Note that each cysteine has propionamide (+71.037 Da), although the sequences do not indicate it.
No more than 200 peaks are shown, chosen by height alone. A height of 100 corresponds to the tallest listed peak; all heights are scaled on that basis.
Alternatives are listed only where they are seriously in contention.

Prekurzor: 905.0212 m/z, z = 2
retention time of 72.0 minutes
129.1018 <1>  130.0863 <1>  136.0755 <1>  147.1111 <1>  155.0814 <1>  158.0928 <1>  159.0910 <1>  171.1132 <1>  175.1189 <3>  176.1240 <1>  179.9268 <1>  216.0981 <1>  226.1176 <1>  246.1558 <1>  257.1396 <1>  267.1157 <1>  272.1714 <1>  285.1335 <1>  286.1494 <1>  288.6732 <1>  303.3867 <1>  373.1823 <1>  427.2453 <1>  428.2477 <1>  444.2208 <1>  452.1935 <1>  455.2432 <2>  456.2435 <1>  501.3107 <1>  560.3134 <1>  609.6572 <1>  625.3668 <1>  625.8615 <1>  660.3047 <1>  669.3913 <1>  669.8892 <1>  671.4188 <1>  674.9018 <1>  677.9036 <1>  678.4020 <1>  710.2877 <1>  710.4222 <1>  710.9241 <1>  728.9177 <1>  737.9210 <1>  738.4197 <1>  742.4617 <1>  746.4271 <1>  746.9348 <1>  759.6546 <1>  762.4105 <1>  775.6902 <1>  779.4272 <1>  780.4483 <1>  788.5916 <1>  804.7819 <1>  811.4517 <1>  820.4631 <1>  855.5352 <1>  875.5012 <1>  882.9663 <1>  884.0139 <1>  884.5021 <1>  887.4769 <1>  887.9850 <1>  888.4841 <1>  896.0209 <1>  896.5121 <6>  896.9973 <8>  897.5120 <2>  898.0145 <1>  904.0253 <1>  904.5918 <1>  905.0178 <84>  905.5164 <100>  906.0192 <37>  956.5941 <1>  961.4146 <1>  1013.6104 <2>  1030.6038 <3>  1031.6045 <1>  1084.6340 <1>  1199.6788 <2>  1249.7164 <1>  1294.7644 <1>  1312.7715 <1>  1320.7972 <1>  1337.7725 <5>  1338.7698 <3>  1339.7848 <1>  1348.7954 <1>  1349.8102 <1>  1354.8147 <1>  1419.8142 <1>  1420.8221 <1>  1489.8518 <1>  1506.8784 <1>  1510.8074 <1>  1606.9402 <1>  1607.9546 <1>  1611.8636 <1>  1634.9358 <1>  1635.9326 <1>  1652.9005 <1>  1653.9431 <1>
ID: VAFHPARPFLLVASQR, probability 99%
Chemical formula: C85H133N25O19; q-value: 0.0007; Source protein: Ribosome biogenesis protein BOP1 (BOP1, Q14137); Stretches of unproven order: V1-A2, P5-R7, P8-L11
Interpreted peaks: 158.0928 [y1-NH3] | 171.1132 [b2] | 175.1189 [y1] | 176.1240 [y1 iso1] | 216.0981 [internal-SQ] | 257.1396 [internal-FH-CO] | 285.1335 [internal-FH] | 286.1494 [y2-NH3] | 373.1823 [y3-NH3] | 427.2453 [a4] | 428.2477 [a4 iso1] | 444.2208 [y4-NH3] | 455.2432 [b4] | 456.2435 [b4 iso1] | 560.3134 [y5] | 625.3668 [b11 2+] | 669.3913 [y12-NH3 2+] | 669.8892 [y12-NH3 2+ iso1] | 674.9018 [b12 2+] | 677.9036 [y12 2+] | 678.4020 [y12 2+ iso1] | 710.4222 [b13 2+] | 710.9241 [b13 2+ iso1] | 737.9210 [y13-NH3 2+] | 738.4197 [y13-NH3 2+ iso1] | 746.4271 [y13 2+] | 746.9348 [y13 2+ iso1] | 762.4105 [b7-NH3] | 779.4272 [b7] | 811.4517 [y14-NH3 2+] | 896.0209 [precursor-H2O 2+] | 896.5121 [precursor-NH3 2+] | 905.0178 [precursor 2+] | 905.5164 [precursor 2+ iso1] | 906.0192 [precursor 2+ iso2] | 1030.6038 [y9] | 1031.6045 [y9 iso1] | 1249.7164 [b11] | 1320.7972 [a12] | 1337.7725 [y12-NH3] | 1338.7698 [y12-NH3 iso1] | 1339.7848 [y12-NH3 iso2] | 1348.7954 [b12] | 1349.8102 [b12 iso1] | 1354.8147 [y12] | 1419.8142 [b13] | 1420.8221 [b13 iso1] | 1489.8518 [b14-NH3] | 1506.8784 [b14] | 1634.9358 [b15] | 1635.9326 [b15 iso1]

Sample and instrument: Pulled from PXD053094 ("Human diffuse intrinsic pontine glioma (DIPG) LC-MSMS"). The sample comes from Homo sapiens. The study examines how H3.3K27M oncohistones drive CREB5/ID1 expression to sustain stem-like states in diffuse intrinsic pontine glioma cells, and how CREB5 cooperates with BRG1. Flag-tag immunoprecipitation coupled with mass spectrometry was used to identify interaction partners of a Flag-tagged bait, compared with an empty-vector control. Recorded for this sample: material: anti-Flag immunoprecipitate from whole-cell lysate; extract: Flag affinity pull-down, SDS-PAGE gel bands. Digestion was done with trypsin. The peptide ions were fragmented by HCD; the mass spectrometer was Q Exactive HF.